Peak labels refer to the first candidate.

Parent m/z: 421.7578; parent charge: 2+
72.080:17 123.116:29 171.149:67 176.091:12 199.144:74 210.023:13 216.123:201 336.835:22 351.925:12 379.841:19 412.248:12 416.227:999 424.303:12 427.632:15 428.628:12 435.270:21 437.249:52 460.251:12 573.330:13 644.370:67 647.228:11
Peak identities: y4 460.251, y5 573.330, y6 644.370, b2 199.144, a2 171.149, imm(V) 72.080
Candidate: VVALTSPR (confidence 80%)
Observed mass: 841.501 Da

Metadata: The protein sample was treated with trypsin for digestion. The technique used to fragment the peptides was CID.